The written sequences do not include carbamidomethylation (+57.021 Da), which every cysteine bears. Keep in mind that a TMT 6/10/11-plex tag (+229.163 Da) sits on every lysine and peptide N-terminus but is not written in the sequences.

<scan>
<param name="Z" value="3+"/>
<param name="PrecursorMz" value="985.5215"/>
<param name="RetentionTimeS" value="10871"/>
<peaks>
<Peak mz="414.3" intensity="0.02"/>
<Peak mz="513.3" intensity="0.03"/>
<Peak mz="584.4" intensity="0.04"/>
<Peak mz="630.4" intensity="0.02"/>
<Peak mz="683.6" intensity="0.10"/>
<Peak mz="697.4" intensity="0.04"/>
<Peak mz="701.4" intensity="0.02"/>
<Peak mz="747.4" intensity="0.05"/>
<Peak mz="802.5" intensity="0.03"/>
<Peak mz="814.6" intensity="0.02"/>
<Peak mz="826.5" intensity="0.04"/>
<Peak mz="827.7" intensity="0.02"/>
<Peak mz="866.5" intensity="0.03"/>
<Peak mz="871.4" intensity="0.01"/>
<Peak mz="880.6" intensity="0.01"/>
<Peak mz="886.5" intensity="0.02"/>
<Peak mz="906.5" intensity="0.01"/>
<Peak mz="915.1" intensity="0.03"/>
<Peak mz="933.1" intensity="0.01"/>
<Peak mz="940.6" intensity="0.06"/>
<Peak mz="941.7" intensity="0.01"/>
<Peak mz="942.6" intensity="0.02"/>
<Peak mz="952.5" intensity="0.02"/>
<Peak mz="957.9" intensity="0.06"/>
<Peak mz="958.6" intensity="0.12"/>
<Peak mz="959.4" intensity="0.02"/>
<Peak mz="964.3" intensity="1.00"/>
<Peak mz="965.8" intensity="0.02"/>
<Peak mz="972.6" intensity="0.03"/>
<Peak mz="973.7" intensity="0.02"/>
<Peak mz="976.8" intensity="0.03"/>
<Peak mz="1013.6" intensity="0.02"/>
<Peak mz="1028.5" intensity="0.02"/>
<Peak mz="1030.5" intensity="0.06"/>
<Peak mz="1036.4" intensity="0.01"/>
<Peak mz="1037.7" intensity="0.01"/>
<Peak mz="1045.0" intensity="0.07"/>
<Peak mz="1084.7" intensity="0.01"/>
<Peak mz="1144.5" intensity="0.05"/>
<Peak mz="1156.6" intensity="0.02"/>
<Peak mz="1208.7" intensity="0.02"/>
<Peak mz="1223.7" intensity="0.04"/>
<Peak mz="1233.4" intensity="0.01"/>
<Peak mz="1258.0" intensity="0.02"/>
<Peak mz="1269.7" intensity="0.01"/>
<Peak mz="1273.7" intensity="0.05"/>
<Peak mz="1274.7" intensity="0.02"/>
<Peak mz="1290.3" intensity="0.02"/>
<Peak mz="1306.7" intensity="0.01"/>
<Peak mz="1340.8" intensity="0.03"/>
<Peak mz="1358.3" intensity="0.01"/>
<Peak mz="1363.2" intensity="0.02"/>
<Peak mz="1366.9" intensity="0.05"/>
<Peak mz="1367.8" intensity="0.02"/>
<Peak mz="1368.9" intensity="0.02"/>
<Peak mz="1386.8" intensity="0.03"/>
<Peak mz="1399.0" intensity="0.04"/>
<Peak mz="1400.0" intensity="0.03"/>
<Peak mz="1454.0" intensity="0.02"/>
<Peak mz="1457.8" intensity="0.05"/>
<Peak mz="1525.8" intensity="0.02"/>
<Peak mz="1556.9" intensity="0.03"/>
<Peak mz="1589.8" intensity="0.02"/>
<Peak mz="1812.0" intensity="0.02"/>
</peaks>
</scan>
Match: LM[Oxidation]FNDFLSSSSDKQNNLYK
Chance of being right: 99%
Modified residues: oxidation on M2; Monoisotopic mass: 2953.5464 Da; Precursor error: -1.3 ppm; Explained intensity: 11%; Taxon: Rattus norvegicus; Order not shown by the fragments: L1-D5, F6-L7, S8-D12, K13-K19
Identified fragments: {"683.6": "y7++", "866.5": "b5+", "915.1": "y12++", "1045.0": "y14++", "1457.8": "b11-NH3+", "1589.8": "b12+"}

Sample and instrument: Origin (species): Rattus norvegicus. The sample: strain: Han Wistar (RjHan:WI); time: 12 weeks on diet; diet: CDAA and CSAA animals mixed in one TMT plex. Peptides were produced with trypsin as the protease. Acquired on Orbitrap Fusion Lumos with CID. MS2 resolution: low (0.5 m/z tolerance).